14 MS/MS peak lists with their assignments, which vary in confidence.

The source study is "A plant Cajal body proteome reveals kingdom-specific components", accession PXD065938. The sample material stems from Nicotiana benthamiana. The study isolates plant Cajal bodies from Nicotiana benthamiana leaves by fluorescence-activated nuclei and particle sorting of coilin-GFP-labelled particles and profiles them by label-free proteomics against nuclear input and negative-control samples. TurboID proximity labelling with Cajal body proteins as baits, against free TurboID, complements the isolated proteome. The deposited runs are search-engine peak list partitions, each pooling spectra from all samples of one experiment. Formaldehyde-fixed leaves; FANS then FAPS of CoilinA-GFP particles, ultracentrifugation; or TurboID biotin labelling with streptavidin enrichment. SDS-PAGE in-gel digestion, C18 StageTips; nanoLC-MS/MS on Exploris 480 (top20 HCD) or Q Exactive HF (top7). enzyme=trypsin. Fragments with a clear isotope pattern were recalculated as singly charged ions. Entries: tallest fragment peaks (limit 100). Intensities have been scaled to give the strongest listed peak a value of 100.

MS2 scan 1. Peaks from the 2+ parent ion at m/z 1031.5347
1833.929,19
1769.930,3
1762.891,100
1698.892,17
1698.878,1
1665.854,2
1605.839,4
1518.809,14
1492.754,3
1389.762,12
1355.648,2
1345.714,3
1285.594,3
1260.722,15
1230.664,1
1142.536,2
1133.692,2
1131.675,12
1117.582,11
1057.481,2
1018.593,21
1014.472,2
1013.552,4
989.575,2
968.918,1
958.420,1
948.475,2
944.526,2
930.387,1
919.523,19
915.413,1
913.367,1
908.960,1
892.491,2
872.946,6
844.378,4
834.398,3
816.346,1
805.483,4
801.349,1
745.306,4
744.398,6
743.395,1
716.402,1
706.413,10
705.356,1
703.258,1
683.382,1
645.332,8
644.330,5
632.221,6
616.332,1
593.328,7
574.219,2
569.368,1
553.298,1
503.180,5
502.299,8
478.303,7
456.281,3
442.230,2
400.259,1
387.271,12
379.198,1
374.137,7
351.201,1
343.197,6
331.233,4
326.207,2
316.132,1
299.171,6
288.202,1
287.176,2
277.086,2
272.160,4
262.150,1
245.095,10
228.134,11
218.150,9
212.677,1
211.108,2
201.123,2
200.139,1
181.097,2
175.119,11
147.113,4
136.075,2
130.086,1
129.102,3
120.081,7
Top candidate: INAPM[Oxidation]EEEIVNVLDFIAK via the M+1 peak
Confidence in the match: 0.98
Alternative assignments: nothing close
Bonds covered: 16 of 17
Fragment matches: 120.081 F immonium; 129.102 y1-H2O; 130.086 y1-NH3; 147.113 y1; 200.139 a2; 201.123 y2-NH3; 211.108 b2-NH3; 218.150 y2; 228.134 b2; 245.095 internal-PM[Oxidation]; 277.086 internal-M[Oxidation]E; 299.171 b3; 316.132 internal-APM[Oxidation]; 331.233 y3; 374.137 internal-PM[Oxidation]E; 379.198 b4-NH3; 442.230 internal-NVLD; 478.303 y4; 503.180 internal-PM[Oxidation]EE; 593.328 y5; 632.221 internal-PM[Oxidation]EEE; 706.413 y6; 745.306 internal-PM[Oxidation]EEEI; 801.349 b7; 805.483 y7; 872.946 y15-H2O^2+; 908.960 y16-NH3^2+; 913.367 b8-NH3; 919.523 y8; 930.387 b8; 1018.593 y9; 1131.675 y10; 1142.536 b10; 1260.722 y11; 1355.648 b12; 1389.762 y12; 1518.809 y13; 1665.854 y14; 1698.892 y15-CH4SO; 1762.891 y15; 1769.930 y16-CH4SO; 1833.929 y16

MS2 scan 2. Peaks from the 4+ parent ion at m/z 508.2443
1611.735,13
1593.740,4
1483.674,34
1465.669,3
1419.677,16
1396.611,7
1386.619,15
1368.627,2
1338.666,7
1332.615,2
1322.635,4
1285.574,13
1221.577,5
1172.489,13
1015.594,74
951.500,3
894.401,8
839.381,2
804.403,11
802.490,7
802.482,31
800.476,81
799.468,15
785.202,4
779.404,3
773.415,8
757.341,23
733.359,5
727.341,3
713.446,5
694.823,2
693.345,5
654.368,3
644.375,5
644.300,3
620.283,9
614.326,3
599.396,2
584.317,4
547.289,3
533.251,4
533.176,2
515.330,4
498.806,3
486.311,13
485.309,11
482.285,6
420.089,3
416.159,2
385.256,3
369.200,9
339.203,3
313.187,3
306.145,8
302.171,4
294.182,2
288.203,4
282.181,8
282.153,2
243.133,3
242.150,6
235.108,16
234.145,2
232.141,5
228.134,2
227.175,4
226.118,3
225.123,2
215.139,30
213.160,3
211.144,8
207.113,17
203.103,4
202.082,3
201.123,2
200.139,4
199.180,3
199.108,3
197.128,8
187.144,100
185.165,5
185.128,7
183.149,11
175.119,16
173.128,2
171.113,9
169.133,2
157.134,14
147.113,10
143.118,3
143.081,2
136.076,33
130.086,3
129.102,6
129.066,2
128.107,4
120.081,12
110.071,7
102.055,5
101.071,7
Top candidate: YAALGAPTLYDHP[Oxidation]GSMHGR
Confidence in the match: 0.40
Alternative assignments: YAALGAPTLYDHPGSM[Oxidation]HGR - 0.35
Fragment matches (best match): 110.071 H immonium; 136.076 Y immonium; 175.119 y1; 207.113 a2; 226.118 internal-GAP; 232.141 y2; 235.108 b2; 242.150 internal-ALG; 306.145 b3; 313.187 internal-AALG; 339.203 internal-LGAP; 369.200 y3; 416.159 internal-YDH; 547.289 b6; 644.300 y6; 727.341 internal-PTLYDH; 757.341 y7; 894.401 y8; 1172.489 y10; 1285.574 y11; 1386.619 y12; 1465.669 y13-H2O; 1483.674 y13; 1611.735 y15

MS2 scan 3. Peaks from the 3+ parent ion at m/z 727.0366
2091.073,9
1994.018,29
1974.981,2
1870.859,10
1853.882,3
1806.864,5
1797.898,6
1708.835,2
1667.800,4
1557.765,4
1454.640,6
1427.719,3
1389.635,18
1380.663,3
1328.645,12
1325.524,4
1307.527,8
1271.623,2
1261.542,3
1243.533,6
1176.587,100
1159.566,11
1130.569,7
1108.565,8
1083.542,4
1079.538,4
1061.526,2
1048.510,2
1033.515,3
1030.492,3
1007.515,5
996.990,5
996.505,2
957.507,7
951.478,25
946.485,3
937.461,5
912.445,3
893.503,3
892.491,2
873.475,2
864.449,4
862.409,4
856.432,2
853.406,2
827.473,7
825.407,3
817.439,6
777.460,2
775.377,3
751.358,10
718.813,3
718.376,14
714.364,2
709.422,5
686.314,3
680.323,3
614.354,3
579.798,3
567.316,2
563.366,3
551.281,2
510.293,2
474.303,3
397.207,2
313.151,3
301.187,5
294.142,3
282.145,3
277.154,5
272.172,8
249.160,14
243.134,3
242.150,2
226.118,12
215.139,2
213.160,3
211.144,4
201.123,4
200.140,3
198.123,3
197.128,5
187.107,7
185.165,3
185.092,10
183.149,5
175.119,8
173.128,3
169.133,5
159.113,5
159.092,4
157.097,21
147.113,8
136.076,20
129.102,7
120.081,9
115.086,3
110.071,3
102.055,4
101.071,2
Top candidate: SPPVLQEVGYTDDDVFIKR via the M+1 peak
Confidence in the match: 0.75
Alternative assignments: SPPVLQ[Deamidated]EVGYTDDDVFIKR - 0.15
Fragment matches (best match): 101.071 Q immonium; 102.055 E immonium; 120.081 F immonium; 136.076 Y immonium; 157.097 a2; 175.119 y1; 185.092 b2; 200.140 y3-NH3^2+; 282.145 b3; 563.366 y4; 567.316 internal-PVLQE; 714.364 y12^2+; 777.460 y6; 892.491 y7; 1007.515 y8; 1108.565 y9; 1271.623 y10; 1328.645 y11; 1427.719 y12; 1667.800 y14-NH3; 1797.898 y15; 1994.018 y17; 2091.073 y18

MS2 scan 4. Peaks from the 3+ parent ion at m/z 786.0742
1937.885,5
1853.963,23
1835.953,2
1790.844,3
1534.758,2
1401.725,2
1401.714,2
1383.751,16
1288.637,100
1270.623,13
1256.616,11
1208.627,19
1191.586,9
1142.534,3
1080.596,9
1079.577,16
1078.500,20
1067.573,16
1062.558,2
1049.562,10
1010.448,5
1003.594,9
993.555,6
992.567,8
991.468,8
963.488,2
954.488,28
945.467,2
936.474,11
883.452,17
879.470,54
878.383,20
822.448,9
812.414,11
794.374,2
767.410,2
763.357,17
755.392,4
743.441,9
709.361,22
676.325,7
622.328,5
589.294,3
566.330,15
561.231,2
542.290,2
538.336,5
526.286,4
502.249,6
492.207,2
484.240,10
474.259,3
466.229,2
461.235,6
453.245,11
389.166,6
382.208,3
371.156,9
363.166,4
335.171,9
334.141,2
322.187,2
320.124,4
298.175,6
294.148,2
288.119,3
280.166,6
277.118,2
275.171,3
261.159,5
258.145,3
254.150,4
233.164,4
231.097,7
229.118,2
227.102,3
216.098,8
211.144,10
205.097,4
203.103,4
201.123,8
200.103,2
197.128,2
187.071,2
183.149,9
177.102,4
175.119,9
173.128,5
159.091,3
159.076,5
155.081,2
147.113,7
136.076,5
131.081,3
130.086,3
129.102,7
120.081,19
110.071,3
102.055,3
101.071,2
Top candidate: TEGTIPGVGAALPLSLDSSQGEQK via the M+1 peak
Confidence in the match: 0.99
Alternative assignments: nothing close
Bonds covered: 19 of 23
Fragment matches: 101.071 Q immonium; 102.055 E immonium; 129.102 y1-H2O; 130.086 y1-NH3; 131.081 internal-GT-CO; 147.113 y1; 155.081 internal-PG; 159.076 internal-GT; 173.128 internal-LS-CO; 183.149 internal-IP-CO; 187.071 internal-EG; 200.103 internal-GAA; 201.123 internal-LS; 203.103 a2; 211.144 internal-IP; 216.098 internal-SQ; 229.118 internal-LD; 231.097 b2; 254.150 internal-PGV; 258.145 y2-NH3; 275.171 y2; 280.166 internal-PLS-H2O; 288.119 b3; 298.175 internal-PLS; 371.156 b4-H2O; 382.208 internal-PGVGA; 389.166 b4; 453.245 internal-PGVGAA; 461.235 y4; 474.259 a5; 484.240 b5-H2O; 502.249 b5; 526.286 internal-PLSLD; 589.294 y5; 676.325 y6; 755.392 b8; 763.357 y7; 812.414 b9; 878.383 y8; 883.452 b10; 936.474 b11-H2O; 954.488 b11; 991.468 y9; 1049.562 b12-H2O; 1067.573 b12; 1078.500 y10; 1191.586 y11; 1270.623 y12-H2O; 1288.637 y12; 1401.725 y13; 1835.953 y19-H2O; 1853.963 y19

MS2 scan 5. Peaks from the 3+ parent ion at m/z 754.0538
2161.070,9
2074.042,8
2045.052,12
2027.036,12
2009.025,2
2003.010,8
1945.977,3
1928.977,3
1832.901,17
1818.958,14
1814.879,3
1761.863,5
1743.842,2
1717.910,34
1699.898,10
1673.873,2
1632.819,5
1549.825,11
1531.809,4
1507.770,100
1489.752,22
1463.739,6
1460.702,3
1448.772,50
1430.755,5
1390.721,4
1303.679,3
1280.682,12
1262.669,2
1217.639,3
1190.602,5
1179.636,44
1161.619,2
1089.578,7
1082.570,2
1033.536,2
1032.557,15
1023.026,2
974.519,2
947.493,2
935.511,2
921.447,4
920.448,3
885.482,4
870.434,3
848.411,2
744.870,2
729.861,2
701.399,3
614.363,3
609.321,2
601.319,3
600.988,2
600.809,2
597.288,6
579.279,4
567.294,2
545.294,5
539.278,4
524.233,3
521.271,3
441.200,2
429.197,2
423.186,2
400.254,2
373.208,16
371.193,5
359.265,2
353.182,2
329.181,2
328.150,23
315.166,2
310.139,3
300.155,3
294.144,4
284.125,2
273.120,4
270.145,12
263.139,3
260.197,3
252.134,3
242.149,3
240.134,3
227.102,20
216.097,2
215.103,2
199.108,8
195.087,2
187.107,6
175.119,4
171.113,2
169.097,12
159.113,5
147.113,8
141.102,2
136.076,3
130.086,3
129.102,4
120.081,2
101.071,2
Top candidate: VSAGLAENQSLSEAW[Oxidation]SKIPEK
Confidence in the match: 0.70
Alternative assignments: nothing close
Fragment matches: 101.071 Q immonium; 129.102 y1-H2O; 130.086 y1-NH3; 147.113 y1; 159.113 a2; 169.097 b2-H2O; 187.107 b2; 240.134 b3-H2O; 315.166 b4; 373.208 y3; 870.434 b9; 885.482 y7-H2O; 1190.602 y10; 1303.679 y11; 1390.721 y12; 1632.819 y14; 1743.842 y15-H2O; 1761.863 y15; 1814.879 y16-H2O; 1832.901 y16; 1945.977 y17; 2003.010 y18; 2074.042 y19; 2161.070 y20

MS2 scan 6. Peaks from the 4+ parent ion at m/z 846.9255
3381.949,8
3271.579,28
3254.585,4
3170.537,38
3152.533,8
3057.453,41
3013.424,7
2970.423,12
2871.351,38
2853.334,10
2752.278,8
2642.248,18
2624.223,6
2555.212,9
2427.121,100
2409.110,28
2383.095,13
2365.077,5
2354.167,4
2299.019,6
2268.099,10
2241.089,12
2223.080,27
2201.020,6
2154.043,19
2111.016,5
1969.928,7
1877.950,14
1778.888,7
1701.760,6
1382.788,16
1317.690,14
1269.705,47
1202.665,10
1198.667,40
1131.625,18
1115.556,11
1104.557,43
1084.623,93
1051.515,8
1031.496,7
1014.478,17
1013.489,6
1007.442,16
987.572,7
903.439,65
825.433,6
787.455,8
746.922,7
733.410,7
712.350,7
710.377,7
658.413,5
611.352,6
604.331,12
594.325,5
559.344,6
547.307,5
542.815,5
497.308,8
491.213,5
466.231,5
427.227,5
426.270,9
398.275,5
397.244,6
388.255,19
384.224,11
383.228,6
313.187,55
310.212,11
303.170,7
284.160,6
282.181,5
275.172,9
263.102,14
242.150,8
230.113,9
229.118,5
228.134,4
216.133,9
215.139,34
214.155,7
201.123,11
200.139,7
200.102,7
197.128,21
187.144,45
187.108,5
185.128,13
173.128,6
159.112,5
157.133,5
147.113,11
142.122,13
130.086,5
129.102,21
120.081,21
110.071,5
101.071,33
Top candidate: none found

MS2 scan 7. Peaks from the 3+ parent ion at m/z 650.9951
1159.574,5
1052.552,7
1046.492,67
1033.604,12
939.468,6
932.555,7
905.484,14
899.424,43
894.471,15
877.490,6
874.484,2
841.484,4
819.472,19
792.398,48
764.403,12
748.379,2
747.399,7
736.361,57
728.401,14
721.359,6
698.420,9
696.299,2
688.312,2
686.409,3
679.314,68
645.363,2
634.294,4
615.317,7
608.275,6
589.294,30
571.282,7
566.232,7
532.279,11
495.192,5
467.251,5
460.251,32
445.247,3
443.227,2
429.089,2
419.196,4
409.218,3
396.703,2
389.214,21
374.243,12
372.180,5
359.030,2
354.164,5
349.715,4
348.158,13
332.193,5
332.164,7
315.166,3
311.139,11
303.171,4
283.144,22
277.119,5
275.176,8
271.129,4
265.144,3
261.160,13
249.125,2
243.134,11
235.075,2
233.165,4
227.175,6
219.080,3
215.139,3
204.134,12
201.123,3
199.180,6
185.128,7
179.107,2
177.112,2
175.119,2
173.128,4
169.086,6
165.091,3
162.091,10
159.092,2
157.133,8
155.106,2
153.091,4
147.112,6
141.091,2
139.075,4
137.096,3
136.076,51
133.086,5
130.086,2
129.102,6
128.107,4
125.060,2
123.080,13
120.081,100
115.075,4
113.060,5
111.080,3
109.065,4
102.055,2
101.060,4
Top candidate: LAM[Oxidation]LAM[Dioxidation]LIFYFEAGQGK
Confidence in the match: 0.90
Alternative assignments: nothing close
Precursor error: +0.2 ppm | Bonds covered: 14 of 16
Fragment matches: 102.055 E immonium; 120.081 F immonium; 129.102 y1-H2O; 130.086 y1-NH3; 136.076 Y immonium; 147.112 y1; 157.133 a2; 185.128 b2; 199.180 internal-LI-CO; 204.134 y2; 219.080 internal-AM[Oxidation]; 227.175 internal-LI; 233.165 internal-IF-CO; 235.075 internal-AM[Dioxidation]; 249.125 internal-M[Dioxidation]L-CO; 261.160 internal-IF; 277.119 internal-M[Dioxidation]L; 283.144 internal-FY-CO; 311.139 internal-FY; 315.166 y3-NH3; 332.164 b3; 332.193 y3; 348.158 internal-LAM[Dioxidation]; 374.243 internal-LIF; 389.214 y4; 443.227 y5-NH3; 445.247 b4; 460.251 y5; 495.192 internal-M[Oxidation]LAM[Dioxidation]; 571.282 y6-H2O; 589.294 y6; 615.317 b6-CH4SO; 679.314 b6; 728.401 b7-CH4SO; 736.361 y7; 764.403 a7; 792.398 b7; 841.484 b8-CH4SO; 877.490 a8; 899.424 y8; 905.484 b8; 1046.492 y9; 1052.552 b9; 1159.574 y10

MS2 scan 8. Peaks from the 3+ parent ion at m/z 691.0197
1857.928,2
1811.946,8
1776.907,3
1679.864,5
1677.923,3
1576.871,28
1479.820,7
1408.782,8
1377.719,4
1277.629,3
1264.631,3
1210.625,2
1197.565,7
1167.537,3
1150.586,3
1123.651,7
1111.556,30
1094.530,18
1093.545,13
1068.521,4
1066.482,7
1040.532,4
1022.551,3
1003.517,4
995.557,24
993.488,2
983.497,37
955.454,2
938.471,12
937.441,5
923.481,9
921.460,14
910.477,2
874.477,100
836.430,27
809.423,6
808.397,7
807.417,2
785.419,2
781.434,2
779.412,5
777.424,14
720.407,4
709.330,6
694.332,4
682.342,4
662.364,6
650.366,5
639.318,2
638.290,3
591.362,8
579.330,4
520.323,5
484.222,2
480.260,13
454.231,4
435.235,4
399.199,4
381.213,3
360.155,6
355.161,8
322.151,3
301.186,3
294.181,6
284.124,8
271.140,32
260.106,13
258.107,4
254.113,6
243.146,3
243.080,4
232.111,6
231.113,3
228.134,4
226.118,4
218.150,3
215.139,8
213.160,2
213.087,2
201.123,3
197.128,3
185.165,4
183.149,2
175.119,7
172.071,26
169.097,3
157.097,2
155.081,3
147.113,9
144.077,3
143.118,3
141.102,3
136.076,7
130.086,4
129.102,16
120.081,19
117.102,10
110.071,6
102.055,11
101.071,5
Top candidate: VC[Carbamidomethyl]PSHILNFQ[Deamidated]PGEAFVVR
Confidence in the match: 0.99
Alternative assignments: nothing close
Precursor error: +0.8 ppm | Bonds covered: 11 of 17
Fragment matches: 102.055 E immonium; 110.071 H immonium; 120.081 F immonium; 175.119 y1; 232.111 a2; 258.107 internal-GEA; 260.106 b2; 284.124 internal-Q[Deamidated]PG; 322.151 internal-PSH; 355.161 internal-PGEA; 435.235 internal-PSHI; 520.323 y4; 591.362 y5; 662.364 internal-PSHILN; 694.332 b6; 720.407 y6; 777.424 y7; 807.417 b7; 874.477 y8; 921.460 b8; 1003.517 y9; 1040.532 a9; 1068.521 b9; 1150.586 y10; 1197.565 b10; 1264.631 y11; 1377.719 y12; 1811.946 y16

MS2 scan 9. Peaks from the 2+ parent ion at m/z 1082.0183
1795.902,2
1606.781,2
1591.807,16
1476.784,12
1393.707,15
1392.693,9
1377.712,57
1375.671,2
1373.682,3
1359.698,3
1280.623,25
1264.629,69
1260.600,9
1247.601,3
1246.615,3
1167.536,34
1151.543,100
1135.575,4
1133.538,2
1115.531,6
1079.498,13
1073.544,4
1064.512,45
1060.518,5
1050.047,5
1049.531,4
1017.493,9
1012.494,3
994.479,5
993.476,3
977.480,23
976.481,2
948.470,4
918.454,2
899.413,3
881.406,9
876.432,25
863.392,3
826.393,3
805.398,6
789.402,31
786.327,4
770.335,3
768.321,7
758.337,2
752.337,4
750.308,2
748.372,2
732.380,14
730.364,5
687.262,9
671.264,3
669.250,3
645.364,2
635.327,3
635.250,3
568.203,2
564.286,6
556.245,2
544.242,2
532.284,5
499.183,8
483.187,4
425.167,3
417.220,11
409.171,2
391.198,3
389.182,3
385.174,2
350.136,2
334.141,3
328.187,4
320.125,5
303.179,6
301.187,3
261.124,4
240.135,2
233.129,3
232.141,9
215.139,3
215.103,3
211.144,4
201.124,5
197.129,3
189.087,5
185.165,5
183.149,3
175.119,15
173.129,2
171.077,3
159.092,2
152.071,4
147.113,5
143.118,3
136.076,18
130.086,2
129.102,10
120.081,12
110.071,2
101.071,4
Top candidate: unknown

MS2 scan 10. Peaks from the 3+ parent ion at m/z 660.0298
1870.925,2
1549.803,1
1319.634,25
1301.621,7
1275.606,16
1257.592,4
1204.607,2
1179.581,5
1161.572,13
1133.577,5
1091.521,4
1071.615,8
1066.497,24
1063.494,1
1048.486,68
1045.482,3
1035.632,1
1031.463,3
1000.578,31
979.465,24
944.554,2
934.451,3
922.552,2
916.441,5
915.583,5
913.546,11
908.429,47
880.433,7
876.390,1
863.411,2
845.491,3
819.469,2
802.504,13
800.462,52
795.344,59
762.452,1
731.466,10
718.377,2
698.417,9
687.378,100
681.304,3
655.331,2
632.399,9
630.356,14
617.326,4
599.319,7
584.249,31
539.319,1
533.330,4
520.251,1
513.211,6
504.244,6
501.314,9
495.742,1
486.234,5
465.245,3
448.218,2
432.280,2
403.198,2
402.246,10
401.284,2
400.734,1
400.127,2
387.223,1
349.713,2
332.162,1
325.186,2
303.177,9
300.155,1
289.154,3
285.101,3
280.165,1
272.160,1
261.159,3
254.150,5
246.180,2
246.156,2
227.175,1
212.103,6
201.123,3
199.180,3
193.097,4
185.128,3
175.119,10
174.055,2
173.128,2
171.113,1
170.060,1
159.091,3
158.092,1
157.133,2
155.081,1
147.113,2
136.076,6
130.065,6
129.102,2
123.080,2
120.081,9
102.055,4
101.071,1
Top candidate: [Delta:H(2)C(2)]-VYNTLTDTELAVVTSVVK
Confidence in the match: 0.40
Alternative assignments: nothing close
Fragment matches: 102.055 E immonium; 129.102 y1-H2O; 136.076 Y immonium; 147.113 y1; 173.128 y3^2+; 246.180 y2; 261.159 a2; 289.154 b2; 403.198 b3; 432.280 y4; 486.234 b4-H2O; 504.244 b4; 533.330 y5; 599.319 b5-H2O; 617.326 b5; 632.399 y6; 718.377 b6; 731.466 y7; 802.504 y8; 915.583 y9; 916.441 b8-H2O; 934.451 b8; 1045.482 b9-H2O; 1063.494 b9

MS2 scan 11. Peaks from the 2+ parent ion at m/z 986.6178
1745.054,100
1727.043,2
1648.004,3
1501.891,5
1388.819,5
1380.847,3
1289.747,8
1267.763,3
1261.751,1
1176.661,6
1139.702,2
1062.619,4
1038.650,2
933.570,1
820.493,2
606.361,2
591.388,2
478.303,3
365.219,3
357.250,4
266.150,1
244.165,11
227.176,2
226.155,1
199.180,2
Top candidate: LLPPAVLQTILENIVLPK via the M+1 peak
Confidence in the match: 0.90
Alternative assignments: nothing close
Bonds covered: 8 of 17
Fragment matches: 199.180 a2; 226.155 y2-H2O; 227.176 b2; 244.165 y2; 266.150 internal-PPA; 357.250 y3; 365.219 internal-PPAV; 478.303 internal-PPAVL; 591.388 b6; 606.361 internal-PPAVLQ; 933.570 b9; 1038.650 y9; 1139.702 y10; 1267.763 y11; 1380.847 y12; 1648.004 y15; 1727.043 y16-H2O; 1745.054 y16

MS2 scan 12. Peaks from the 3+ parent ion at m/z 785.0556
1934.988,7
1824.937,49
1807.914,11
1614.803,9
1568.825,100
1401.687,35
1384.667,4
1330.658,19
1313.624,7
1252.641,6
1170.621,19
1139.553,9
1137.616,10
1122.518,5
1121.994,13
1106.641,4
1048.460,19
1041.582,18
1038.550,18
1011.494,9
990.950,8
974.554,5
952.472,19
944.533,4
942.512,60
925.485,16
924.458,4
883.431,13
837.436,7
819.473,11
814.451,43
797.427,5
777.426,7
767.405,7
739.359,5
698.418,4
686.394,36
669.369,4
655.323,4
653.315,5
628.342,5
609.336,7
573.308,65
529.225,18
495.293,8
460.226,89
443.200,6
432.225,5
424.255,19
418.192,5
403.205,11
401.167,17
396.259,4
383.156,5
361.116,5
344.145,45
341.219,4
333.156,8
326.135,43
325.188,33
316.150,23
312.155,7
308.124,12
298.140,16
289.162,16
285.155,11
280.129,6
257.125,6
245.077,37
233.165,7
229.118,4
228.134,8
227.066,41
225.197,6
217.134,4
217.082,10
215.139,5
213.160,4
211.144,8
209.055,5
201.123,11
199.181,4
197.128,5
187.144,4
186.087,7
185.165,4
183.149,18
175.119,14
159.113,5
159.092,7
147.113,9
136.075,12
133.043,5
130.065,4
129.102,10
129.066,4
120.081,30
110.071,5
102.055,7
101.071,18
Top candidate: [Acetyl]-DSVGQPINVAC[Carbamidomethyl]EVQQLLGNNR
Confidence in the match: 0.90
Alternative assignments: nothing close
Precursor error: -1.8 ppm | Bonds covered: 17 of 20
Fragment matches: 101.071 Q immonium; 102.055 E immonium; 133.043 C(cam) immonium; 175.119 y1; 183.149 internal-PI-CO; 186.087 internal-GQ; 201.123 internal-EV-CO; 211.144 internal-PI; 217.082 a2; 227.066 b2-H2O; 228.134 internal-IN; 229.118 internal-EV; 245.077 b2; 257.125 internal-QQ; 285.155 internal-VGQ; 289.162 y2; 316.150 a3; 325.188 internal-PIN; 326.135 b3-H2O; 344.145 b3; 361.116 internal-AC[Carbamidomethyl]E; 383.156 b4-H2O; 401.167 b4; 403.205 y3; 424.255 internal-PINV; 443.200 y4-NH3; 460.226 y4; 495.293 internal-PINVA; 529.225 b5; 573.308 y5; 655.323 internal-PINVAC[Carbamidomethyl]; 669.369 y6-NH3; 686.394 y6; 739.359 b7; 797.427 y7-NH3; 814.451 y7; 925.485 y8-NH3; 942.512 y8; 952.472 b9; 1041.582 y9; 1170.621 y10; 1313.624 y11-NH3; 1330.658 y11; 1384.667 y12-NH3; 1401.687 y12; 1614.803 y14; 1807.914 y16-NH3; 1824.937 y16; 1934.988 y17-H2O

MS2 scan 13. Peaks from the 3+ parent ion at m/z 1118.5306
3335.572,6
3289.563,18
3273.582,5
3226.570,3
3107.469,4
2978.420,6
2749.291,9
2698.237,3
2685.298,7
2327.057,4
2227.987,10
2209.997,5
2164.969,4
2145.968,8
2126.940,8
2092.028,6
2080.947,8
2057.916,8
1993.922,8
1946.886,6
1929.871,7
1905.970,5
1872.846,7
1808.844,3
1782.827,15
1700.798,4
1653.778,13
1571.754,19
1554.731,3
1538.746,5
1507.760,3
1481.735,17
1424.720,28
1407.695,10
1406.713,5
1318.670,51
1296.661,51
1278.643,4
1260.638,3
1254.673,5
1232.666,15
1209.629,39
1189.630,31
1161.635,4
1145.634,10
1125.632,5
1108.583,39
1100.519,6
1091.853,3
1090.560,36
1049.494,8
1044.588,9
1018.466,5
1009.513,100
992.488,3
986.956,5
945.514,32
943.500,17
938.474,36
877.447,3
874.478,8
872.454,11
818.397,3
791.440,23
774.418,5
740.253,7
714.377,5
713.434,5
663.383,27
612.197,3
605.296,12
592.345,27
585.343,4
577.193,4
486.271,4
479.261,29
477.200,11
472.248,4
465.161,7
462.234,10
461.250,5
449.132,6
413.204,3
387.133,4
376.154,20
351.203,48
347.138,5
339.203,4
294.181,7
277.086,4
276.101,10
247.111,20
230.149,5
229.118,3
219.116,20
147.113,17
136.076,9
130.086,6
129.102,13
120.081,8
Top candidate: M[Oxidation]VETKPGIAFVEYGDEMQSTVAM[Dioxidation]QALQGFK
Confidence in the match: 0.55
Alternative assignments: M[Oxidation]VETKPGIAFVEYGDEM[Dioxidation]QSTVAMQALQGFK - 0.30
Fragment matches (best match): 120.081 F immonium; 129.102 y1-H2O; 130.086 y1-NH3; 136.076 Y immonium; 147.113 y1; 219.116 a2; 229.118 internal-VE; 230.149 internal-TK; 247.111 b2; 294.181 y2; 339.203 internal-PGIA; 347.138 internal-MQS; 351.203 y3; 376.154 b3; 413.204 b4-CH4SO; 461.250 y4-H2O; 462.234 y4-NH3; 465.161 internal-EYGD; 472.248 b9^2+; 477.200 b4; 479.261 y4; 486.271 internal-PGIAF; 585.343 internal-PGIAFV; 592.345 y5; 605.296 b5; 663.383 y6; 774.418 y7-NH3; 791.440 y7; 818.397 b15-H2O^2+; 872.454 b8; 943.500 b9; 1018.466 y18^2+; 1090.560 b10; 1125.632 b11-CH4SO; 1161.635 a11; 1189.630 b11; 1254.673 b12-CH4SO; 1318.670 b12; 1481.735 b13; 1538.746 b14; 1554.731 y14-NH3; 1571.754 y14; 1653.778 b15; 1700.798 y15; 1782.827 b16; 1872.846 y17; 2164.969 y19; 2698.237 b25-CH4SO; 2749.291 y25; 2978.420 y27; 3107.469 y28

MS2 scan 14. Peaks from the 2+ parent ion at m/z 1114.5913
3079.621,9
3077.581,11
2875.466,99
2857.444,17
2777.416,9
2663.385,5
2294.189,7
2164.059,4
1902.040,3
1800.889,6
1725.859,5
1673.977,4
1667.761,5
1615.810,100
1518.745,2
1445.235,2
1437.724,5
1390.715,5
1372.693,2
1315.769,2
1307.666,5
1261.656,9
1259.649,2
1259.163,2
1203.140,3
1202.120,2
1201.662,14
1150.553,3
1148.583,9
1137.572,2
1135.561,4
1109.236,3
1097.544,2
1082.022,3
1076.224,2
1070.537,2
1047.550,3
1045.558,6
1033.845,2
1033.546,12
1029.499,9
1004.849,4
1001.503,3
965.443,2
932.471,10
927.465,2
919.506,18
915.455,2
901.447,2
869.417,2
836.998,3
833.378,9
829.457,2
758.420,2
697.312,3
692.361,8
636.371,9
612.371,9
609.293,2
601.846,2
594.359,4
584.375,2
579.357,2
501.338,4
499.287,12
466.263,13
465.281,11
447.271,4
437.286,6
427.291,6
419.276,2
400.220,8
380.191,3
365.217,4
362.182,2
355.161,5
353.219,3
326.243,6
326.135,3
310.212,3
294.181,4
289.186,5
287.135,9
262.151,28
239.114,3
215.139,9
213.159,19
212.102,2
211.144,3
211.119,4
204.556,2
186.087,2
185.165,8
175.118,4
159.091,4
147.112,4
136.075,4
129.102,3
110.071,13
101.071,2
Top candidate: LVITGQPEQLDNPWGITAFK via the M+1 peak
Confidence in the match: 0.99
Alternative assignments: nothing close
Bonds covered: 13 of 19
Fragment matches: 101.071 Q immonium; 129.102 y1-H2O; 147.112 y1; 159.091 W immonium; 185.165 a2; 213.159 b2; 287.135 internal-TGQ; 294.181 y2; 326.243 b3; 355.161 internal-QPE; 365.217 y3; 400.220 internal-ITGQ; 427.291 b4; 466.263 y4; 584.375 a6; 594.359 b6-H2O; 612.371 b6; 636.371 y6; 697.312 internal-PEQLDN; 919.506 y8; 1033.546 y9; 1261.656 y11; 1372.693 y12-NH3; 1518.745 y13; 1615.810 y14; 1725.859 y15-H2O; 1800.889 y16